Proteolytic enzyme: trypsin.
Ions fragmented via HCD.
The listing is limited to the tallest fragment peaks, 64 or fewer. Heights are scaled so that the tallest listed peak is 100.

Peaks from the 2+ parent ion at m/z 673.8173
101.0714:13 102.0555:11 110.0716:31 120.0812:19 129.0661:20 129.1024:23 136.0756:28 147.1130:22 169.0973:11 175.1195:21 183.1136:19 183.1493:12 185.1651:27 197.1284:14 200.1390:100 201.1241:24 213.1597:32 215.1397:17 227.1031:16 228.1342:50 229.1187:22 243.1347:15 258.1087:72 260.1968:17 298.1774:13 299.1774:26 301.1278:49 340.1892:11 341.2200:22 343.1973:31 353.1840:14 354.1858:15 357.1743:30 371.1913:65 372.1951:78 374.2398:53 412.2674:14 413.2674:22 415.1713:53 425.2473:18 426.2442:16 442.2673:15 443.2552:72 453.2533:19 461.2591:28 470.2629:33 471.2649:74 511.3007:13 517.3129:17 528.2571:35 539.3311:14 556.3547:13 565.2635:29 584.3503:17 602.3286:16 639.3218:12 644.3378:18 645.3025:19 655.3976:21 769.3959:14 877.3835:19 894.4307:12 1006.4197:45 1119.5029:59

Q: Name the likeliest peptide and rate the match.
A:
1. NLLEDDEEELK | almost certain, 99%

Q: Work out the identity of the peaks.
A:
102.0555  imm. E
129.1024  y1-H2O
147.1130  y1
200.1390  a2
228.1342  b2
260.1968  y2
341.2200  b3
442.2673  a4
470.2629  b4
877.3835  y7
1006.4197  y8
1119.5029  y9

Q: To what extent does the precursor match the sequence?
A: The expected m/z is 673.8197, making the error -3.6 ppm.

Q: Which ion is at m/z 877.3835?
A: That peak, m/z 877.3835, is y7: the last 7 residues (DDEEELK), charge 1+.

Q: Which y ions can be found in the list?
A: y1, y2, y7, y8 and y9.

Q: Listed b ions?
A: b2, b3 and b4.